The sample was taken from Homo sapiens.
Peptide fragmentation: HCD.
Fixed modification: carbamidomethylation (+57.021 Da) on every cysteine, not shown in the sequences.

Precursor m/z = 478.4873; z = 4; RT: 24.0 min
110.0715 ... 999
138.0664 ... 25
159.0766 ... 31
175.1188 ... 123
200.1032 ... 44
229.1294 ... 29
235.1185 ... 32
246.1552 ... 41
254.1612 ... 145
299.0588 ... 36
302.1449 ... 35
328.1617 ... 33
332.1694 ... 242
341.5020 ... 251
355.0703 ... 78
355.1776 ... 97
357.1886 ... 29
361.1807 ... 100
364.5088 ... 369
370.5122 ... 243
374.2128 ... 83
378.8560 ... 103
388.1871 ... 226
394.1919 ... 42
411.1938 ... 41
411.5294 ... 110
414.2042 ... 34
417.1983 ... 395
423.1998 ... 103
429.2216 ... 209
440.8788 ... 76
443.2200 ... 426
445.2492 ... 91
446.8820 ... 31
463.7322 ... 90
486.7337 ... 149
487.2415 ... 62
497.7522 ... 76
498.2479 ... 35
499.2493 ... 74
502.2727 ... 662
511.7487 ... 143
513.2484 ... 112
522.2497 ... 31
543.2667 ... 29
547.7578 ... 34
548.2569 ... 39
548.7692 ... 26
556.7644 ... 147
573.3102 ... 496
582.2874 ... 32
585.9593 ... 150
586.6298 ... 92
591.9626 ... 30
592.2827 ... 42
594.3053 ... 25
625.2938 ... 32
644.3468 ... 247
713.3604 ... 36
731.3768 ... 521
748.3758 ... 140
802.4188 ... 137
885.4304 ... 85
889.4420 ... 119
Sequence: HPRPGEGPGHSASAAGAQAR
ID confidence: 0.99
Other contenders: none
Modified residues: none | Calculated mass: 1909.9256 Da | Share of listed intensity explained: 61% | Bond coverage: 13 of 19 | Precursor neutral mass: 1909.920 Da | Order taken from the database: R3-G9
Fragment annotation:
110.0715 → imm. H
159.0766 → internal SA
175.1188 → y1
200.1032 → internal AQ
229.1294 → y2-NH3
235.1185 → b2
246.1552 → y2
254.1612 → internal PR
328.1617 → internal AGAQ
341.5020 → b10 3+
357.1886 → y3-NH3
370.5122 → b11 3+
374.2128 → y3
394.1919 → b12 3+
423.1998 → b13 3+
443.2200 → b9 2+
445.2492 → y4
446.8820 → b14 3+
502.2727 → y5
511.7487 → b10 2+
513.2484 → b17 3+
573.3102 → y6
591.9626 → y19 3+
625.2938 → b13-H2O 2+
644.3468 → y7
731.3768 → y8
802.4188 → y9
885.4304 → b9
889.4420 → y10